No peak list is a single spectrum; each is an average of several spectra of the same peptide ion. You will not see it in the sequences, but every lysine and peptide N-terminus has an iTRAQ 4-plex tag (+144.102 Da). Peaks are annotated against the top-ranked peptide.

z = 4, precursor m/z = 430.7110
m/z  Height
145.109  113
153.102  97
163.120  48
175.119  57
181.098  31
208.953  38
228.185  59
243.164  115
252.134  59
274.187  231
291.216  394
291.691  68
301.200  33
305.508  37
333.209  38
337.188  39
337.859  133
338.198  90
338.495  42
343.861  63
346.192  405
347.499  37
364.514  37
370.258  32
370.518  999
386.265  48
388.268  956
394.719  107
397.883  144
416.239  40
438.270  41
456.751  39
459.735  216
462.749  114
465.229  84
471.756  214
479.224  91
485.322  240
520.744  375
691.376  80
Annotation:
| m/z | ion |
|---|---|
| 145.109 | tag ion |
| 243.164 | y3++ |
| 274.187 | y1-NH3 |
| 291.216 | y1 |
| 291.691 | y4++ |
| 333.209 | y5-H3PO4++ |
| 346.192 | b5-H3PO4++ |
| 370.258 | y2-H2O |
| 388.268 | y2 |
| 394.719 | b6-H3PO4++ |
| 438.270 | b2 |
| 479.224 | b7++ |
| 485.322 | y3 |
| 520.744 | b8-H3PO4++ |
| 691.376 | b5-H3PO4 |
Sequence: HRPSS[+79.9663]PAT[+79.9663]PPPK, probability 0.80 / HRPS[+79.9663]SPAT[+79.9663]PPPK, probability 0.15
The site of the modification is ambiguous.
Protein match: Serine/arginine repetitive matrix protein 1 (Srrm1, Q52KI8)

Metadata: This sample is of Mus musculus origin. Ion dissociation was performed by HCD.